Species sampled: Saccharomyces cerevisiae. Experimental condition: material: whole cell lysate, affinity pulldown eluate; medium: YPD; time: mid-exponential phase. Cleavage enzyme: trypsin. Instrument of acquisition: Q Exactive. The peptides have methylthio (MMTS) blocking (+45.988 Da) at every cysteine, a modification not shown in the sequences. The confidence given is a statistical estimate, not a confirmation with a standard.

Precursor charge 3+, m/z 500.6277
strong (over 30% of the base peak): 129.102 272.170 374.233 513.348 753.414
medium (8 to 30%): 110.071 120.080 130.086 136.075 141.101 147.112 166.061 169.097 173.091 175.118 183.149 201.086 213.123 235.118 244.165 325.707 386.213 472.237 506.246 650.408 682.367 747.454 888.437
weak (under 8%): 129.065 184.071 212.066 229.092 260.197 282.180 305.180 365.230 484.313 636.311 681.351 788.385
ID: APLKEVDPHLRPK, firm
Modified residues: none | Explained intensity: 47% | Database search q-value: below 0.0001 | Taxon: Saccharomyces cerevisiae
Annotated peaks: 147.11 [y1+], 244.17 [y2+], 513.35 [y4+], 650.41 [y5+], 325.71 [y5++], 747.45 [y6+], 374.23 [y6++], 169.10 [b2+], 282.18 [b3+], 753.41 [b7+], 129.10 [y1-H2O+], 130.09 [y1-NH3+], 141.10 [a2+], 472.24 [int. KEVD], 110.07 [imm. H]